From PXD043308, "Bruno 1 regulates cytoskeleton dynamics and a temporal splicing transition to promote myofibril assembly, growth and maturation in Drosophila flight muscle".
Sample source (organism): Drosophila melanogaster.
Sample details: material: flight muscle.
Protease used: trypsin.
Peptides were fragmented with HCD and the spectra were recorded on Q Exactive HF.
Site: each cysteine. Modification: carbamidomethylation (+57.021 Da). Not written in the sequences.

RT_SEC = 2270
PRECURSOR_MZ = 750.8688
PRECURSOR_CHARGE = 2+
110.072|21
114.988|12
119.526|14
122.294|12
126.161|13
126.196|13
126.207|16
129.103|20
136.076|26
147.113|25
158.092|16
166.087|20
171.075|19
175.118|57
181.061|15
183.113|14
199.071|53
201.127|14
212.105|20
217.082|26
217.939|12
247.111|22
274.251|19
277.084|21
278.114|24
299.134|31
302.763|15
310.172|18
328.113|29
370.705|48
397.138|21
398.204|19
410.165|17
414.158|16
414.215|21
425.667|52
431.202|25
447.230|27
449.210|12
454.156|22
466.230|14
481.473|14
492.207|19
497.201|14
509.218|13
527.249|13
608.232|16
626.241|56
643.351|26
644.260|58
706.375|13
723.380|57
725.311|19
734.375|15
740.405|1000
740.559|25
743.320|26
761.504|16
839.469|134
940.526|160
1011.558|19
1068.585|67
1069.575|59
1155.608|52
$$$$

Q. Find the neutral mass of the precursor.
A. 1499.723 Da, found by subtracting 1.00728 from the m/z and multiplying the difference by 2.

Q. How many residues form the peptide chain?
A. Number of residues: 15.

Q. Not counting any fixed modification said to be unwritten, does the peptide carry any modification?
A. No modification to report.

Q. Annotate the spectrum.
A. [(175.12, "y1 +R"), (447.23, "y4 +SNA"), (643.35, "y6 +PV"), (740.41, "y7 +P"), (370.71, "y7++"), (839.47, "y8 +V"), (940.53, "y9 +T"), (1011.56, "y10 +A"), (1068.59, "y11 +G"), (1155.61, "y12 +S"), (217.08, "b2 +ES"), (158.09, "y1-NH3"), (723.38, "y7-NH3"), (199.07, "b2-H2O"), (328.11, "b3-H2O"), (743.32, "b8-H2O"), (398.20, "internal-PVSN")]

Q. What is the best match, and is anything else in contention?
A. ESESGATVPPVSNAR
Match probability: 99%
Other candidates: none found